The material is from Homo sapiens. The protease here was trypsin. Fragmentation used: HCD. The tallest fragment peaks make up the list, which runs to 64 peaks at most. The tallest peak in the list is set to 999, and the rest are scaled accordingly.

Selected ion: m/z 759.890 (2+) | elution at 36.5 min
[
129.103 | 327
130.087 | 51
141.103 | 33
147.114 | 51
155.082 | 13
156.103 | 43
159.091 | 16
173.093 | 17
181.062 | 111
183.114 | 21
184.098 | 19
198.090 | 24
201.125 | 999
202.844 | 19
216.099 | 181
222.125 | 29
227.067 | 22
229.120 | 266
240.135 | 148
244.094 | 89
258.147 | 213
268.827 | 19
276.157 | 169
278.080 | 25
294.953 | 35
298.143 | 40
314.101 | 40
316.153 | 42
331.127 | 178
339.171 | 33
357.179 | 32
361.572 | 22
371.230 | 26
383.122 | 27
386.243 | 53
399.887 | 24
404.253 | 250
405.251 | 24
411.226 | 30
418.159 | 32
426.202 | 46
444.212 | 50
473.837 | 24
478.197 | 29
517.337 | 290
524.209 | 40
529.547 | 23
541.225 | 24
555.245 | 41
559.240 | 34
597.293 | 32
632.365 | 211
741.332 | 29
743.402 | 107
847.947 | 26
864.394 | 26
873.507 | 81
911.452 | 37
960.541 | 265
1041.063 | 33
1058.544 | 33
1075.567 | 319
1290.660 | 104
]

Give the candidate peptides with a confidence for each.
- DISQDSLQDIKQ[+0.9840]K (prob. 99%)

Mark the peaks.
129.103 [y1-H2O]; 130.087 [y1-NH3]; 147.114 [y1]; 198.090 [int. SQ-H2O]; 201.125 [a2]; 216.099 [int. SQ]; 229.120 [b2]; 244.094 [int. QD]; 258.147 [y2-H2O]; 276.157 [y2]; 298.143 [b3-H2O]; 316.153 [b3]; 331.127 [int. SQD]; 357.179 [int. LQD]; 371.230 [int. IKQ[+0.9840]]; 386.243 [y3-H2O]; 404.253 [y3]; 418.159 [int. SQDS]; 426.202 [b4-H2O]; 444.212 [b4]; 517.337 [y4]; 541.225 [b5-H2O]; 559.240 [b5]; 632.365 [y5]; 743.402 [y6-NH3]; 873.507 [y7]; 960.541 [y8]; 1058.544 [y9-NH3]; 1075.567 [y9]; 1290.660 [y11]